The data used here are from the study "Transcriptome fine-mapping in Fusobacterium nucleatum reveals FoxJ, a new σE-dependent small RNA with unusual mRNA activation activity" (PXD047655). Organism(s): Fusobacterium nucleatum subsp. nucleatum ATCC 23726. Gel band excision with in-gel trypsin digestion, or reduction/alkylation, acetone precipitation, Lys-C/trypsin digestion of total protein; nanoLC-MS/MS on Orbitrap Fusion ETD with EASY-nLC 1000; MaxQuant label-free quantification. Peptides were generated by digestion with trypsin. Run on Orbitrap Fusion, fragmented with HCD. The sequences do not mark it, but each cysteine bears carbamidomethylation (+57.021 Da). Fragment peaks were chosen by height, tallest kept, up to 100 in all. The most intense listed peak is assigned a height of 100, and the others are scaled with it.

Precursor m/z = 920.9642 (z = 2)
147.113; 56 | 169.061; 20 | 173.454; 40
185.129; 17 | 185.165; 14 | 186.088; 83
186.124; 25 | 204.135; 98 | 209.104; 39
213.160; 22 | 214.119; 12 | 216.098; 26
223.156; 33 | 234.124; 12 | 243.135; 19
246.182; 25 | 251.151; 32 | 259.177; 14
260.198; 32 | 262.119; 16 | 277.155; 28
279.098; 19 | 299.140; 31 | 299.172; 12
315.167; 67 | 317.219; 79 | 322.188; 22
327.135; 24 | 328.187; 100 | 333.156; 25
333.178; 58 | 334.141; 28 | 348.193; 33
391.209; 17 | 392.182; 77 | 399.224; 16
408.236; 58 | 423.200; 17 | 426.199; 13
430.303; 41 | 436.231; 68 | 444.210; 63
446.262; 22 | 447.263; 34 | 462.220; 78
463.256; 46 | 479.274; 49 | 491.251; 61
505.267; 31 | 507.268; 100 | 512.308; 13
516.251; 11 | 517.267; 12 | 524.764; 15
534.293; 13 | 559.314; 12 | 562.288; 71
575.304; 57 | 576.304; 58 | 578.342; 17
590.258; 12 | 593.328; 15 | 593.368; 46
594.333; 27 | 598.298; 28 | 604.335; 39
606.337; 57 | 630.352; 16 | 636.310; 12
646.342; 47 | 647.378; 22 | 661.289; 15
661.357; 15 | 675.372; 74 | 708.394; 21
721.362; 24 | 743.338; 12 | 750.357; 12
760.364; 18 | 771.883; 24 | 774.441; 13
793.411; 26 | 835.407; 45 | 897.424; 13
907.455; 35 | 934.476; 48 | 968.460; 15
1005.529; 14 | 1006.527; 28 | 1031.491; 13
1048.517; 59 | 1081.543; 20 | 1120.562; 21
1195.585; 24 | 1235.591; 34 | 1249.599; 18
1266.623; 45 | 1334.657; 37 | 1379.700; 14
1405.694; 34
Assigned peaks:
  507.268 b5
  204.135 y2
  186.088 b2
  462.220 y4
  436.231 b4
  315.167 y3-H2O
  444.210 y4-H2O
  1048.517 b10
  408.236 a4
  333.178 y3
  575.304 y5
  606.337 b6
  147.113 y1
  479.274 a5
  934.476 b9
  646.342 y6
  1266.623 b12
  835.407 b8
  209.104 int(HA)
  1334.657 y12
  907.455 y8
  1235.591 y11
  1405.694 y13
  223.156 int(LH-CO)
  251.151 int(LH)
  598.298 b11++
  1006.527 y9
  793.411 y7
  333.156 int(NFA)
  186.124 y2-H2O
  771.883 y14++
  721.362 b7
  1195.585 b11
  322.188 int(LHA)
  1120.562 y10
  169.061 b2-NH3
  243.135 int(IE)
  1249.599 b12-NH3
  578.342 a6
  423.200 int(HAVD)
  185.129 int(AI)
  262.119 int(NF)
  524.764 b10++
  1379.700 b13
  1031.491 b10-NH3
  234.124 int(NF-CO)
  299.172 b3
  214.119 int(NV)
  516.251 b10-NH3++
Assignment: GQLHAVDNVNFAIEEGK
How sure: high, 99%
Close rivals: none found
Formula: C80H125N23O27; Bond coverage: 15 of 16; From protein: ABC transporter, ATP-binding protein (oppF4, D5RBU9); Location: 20-36